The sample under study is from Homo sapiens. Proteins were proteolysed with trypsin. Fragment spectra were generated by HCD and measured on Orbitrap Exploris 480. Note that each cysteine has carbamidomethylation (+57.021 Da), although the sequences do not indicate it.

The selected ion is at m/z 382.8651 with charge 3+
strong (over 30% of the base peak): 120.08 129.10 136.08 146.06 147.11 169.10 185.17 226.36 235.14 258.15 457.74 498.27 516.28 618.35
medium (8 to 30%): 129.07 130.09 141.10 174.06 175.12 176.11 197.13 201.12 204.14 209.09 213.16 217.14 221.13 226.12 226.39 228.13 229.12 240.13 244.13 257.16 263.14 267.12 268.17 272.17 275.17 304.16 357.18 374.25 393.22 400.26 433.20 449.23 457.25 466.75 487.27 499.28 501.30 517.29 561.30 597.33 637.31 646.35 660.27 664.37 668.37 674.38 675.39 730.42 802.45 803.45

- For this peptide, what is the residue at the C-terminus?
  Lysine, written K.

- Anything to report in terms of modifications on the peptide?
  Yes. To report: acetylation on the N-terminus.

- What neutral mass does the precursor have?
  Result 1145.573 Da; calc: (m/z − 1.00728) × 3.

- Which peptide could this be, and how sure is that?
  * (+42.01)-MDKNELVQK, probability 0.99

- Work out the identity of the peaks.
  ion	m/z
y1-18	129.10
y1-17	130.09
a1	146.06
y1	147.11
b1	174.06
b3^2	209.09
y2-18	257.16
y2-17	258.15
y2	275.17
y3	374.25
y8^2	487.27
b5	660.27
y6	730.42
Further peaks fit a co-eluting peptide: LVEQLKEER, 3+, precursor 381.88. Ions: y1 175.12, b2 213.16, y2 304.16, y3 433.20, y4 561.30, y5 674.38, y6 802.45